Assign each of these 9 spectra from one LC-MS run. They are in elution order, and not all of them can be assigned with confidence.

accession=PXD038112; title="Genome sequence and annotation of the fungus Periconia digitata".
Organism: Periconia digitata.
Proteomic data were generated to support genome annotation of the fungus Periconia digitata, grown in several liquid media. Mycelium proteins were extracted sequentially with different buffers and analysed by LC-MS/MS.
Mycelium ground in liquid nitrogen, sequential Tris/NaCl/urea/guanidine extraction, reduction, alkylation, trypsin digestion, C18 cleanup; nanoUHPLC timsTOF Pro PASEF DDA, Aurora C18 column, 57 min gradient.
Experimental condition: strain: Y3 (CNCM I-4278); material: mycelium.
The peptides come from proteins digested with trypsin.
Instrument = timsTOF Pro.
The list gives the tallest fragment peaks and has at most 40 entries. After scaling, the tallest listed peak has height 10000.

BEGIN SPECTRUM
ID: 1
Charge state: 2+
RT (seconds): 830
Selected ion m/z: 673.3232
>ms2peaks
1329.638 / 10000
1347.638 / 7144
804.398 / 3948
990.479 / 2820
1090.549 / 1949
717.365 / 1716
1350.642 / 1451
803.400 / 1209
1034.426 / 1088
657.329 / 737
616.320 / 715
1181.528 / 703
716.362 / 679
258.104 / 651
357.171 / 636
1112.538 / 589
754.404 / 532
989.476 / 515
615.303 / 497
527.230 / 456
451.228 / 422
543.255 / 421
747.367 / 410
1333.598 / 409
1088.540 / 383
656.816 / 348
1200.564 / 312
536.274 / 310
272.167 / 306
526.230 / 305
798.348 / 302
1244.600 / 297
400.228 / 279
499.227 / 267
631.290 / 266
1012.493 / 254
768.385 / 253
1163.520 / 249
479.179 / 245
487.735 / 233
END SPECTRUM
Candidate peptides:
#1 QEVWSTSQQPR | 90%
Calculated monoisotopic mass: 1344.6422 Da; Order not fixed by the main ion series: Q1-E2, T6-Q8, P10-R11
Peak identities: b2 = 258.104; y2 = 272.167; b3 = 357.171; y3 = 400.228; b4-NH3 = 526.230; y9-NH3²⁺ = 536.274; b4 = 543.255; y6 = 716.362; y7 = 803.400; y8 = 989.476; y9 = 1088.540; y10-NH3 = 1200.564

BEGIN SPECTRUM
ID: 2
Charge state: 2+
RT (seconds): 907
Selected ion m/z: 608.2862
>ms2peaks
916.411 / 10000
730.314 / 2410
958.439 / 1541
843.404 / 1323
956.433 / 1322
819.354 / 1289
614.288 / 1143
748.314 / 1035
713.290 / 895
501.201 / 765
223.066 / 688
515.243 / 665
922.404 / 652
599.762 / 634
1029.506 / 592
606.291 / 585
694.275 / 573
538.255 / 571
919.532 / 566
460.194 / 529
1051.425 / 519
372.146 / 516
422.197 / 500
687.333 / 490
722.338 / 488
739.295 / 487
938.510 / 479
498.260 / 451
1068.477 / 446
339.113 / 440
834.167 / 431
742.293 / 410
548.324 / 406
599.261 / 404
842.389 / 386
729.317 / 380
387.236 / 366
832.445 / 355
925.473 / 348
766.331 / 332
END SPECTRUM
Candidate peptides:
#1 DAIPAHC(cam)FER | 85%
#2 something unlisted | 15%
Calculated monoisotopic mass: 1214.5502 Da; Order not fixed by the main ion series: D1-A2, H6-R10
Peak identities: y8²⁺ = 515.243; precursor-NH3²⁺ = 599.762; y5-H2O = 730.314; PAHC(cam)FE internal = 742.293; y5 = 748.314; y6 = 819.354; y7 = 916.411; y8 = 1029.506

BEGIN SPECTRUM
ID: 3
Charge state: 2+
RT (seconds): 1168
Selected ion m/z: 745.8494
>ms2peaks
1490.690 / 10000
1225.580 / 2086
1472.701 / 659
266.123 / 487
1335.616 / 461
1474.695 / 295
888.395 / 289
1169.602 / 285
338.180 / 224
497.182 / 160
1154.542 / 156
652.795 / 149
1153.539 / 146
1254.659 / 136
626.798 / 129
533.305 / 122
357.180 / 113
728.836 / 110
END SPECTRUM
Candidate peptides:
#1 HQPDYNVAIDYR | 60%
#2 something unlisted | 40%
Peak identities: b2 = 266.123; y2 = 338.180; b10 = 1153.539; b10 iso1 = 1154.542; y10 = 1225.580; y11-H2O = 1335.616

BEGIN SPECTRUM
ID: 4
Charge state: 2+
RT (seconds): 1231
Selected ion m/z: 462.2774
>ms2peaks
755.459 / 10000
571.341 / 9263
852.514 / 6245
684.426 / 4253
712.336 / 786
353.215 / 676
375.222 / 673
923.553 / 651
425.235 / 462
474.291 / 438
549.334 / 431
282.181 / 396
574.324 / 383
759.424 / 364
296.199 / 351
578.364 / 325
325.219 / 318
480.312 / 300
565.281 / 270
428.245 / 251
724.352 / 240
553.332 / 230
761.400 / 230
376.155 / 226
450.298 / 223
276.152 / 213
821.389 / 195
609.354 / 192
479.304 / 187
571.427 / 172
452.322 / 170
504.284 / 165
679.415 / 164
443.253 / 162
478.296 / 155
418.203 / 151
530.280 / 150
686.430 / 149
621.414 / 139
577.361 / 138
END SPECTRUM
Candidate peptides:
#1 APALPVVEK | 99%
Calculated monoisotopic mass: 922.5488 Da; Order not fixed by the main ion series: E8-K9
Peak identities: y2 = 276.152; PAL internal = 282.181; a4 = 325.219; b4 = 353.215; y3 = 375.222; PVVE internal = 425.235; y4 = 474.291; PALPV internal = 478.296; b6 = 549.334; y5-H2O = 553.332; y5 = 571.341; y6 = 684.426; y7 = 755.459; b8-H2O = 759.424; y8 = 852.514; precursor = 923.553

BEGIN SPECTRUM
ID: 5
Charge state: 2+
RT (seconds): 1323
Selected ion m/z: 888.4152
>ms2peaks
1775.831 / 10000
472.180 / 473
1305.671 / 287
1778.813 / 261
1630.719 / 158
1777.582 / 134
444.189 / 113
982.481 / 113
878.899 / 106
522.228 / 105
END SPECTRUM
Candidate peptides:
#1 PQDMPPQGGYAPVQYK | 60%
#2 something unlisted | 40%
Peak identities: a4 = 444.189; b4 = 472.180; y9 = 982.481; precursor = 1775.831

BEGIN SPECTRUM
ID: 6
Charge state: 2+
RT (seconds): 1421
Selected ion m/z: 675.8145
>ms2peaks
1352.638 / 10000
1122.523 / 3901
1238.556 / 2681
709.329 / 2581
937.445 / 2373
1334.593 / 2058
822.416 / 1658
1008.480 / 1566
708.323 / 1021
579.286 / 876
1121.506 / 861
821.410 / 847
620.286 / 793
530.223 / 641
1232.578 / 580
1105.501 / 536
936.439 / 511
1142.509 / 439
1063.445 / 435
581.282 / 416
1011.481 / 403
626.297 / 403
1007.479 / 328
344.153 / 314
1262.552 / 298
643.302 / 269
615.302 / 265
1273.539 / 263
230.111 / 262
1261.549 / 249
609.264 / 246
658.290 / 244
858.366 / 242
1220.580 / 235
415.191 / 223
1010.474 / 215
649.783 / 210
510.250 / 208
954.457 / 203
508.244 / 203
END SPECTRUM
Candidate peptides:
#1 TQNADIEAAFDR | 99%
Calculated monoisotopic mass: 1349.6212 Da; Order not fixed by the main ion series: T1-Q2, A9-R12
Peak identities: b2 = 230.111; b3 = 344.153; b4 = 415.191; y4 = 508.244; b5 = 530.223; y5 = 579.286; a6 = 615.302; b6 = 643.302; y6 = 708.323; y7 = 821.410; y8 = 936.439; y9 = 1007.479; y10 = 1121.506; y11-NH3 = 1232.578

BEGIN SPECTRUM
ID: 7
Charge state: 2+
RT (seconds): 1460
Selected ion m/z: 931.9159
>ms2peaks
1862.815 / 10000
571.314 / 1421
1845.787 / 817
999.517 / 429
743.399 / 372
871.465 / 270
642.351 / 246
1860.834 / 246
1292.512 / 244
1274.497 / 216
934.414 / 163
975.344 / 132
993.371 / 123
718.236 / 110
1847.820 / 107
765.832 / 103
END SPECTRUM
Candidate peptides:
#1 WFDDGNEGAQTAPTTPR | 90%
Calculated monoisotopic mass: 1861.8231 Da; Order not fixed by the main ion series: W1-E7, G8-A9, P13-R17
Peak identities: y5 = 571.314; y6 = 642.351; b6-NH3 = 718.236; y7 = 743.399; y8 = 871.465; b9-NH3 = 975.344; y10 = 999.517; b12-H2O = 1274.497; b12 = 1292.512; precursor = 1862.815

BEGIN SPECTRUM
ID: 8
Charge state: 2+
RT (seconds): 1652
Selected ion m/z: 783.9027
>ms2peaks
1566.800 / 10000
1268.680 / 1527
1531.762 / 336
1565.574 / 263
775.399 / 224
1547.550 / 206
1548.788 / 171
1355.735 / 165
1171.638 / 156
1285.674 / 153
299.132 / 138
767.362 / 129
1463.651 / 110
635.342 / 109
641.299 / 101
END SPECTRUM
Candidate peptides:
#1 GPGSPGANEQLDAIIK | 60%
#2 something unlisted | 40%
Peak identities: b4 = 299.132; precursor-NH3²⁺ = 775.399; y11 = 1171.638; y12 = 1268.680; y13 = 1355.735

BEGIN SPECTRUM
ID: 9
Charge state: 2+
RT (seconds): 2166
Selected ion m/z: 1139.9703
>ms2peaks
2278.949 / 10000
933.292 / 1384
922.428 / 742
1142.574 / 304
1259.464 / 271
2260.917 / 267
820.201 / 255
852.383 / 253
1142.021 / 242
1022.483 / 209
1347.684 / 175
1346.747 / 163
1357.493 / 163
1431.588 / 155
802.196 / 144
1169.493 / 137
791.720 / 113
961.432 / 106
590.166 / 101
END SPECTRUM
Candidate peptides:
#1 DDEDDDDIPDLVAGENFEQK | 60%
#2 something unlisted | 40%
Peak identities: b5 = 590.166; b7-H2O = 802.196; b7 = 820.201; y8 = 922.428; b8 = 933.292; precursor = 2278.949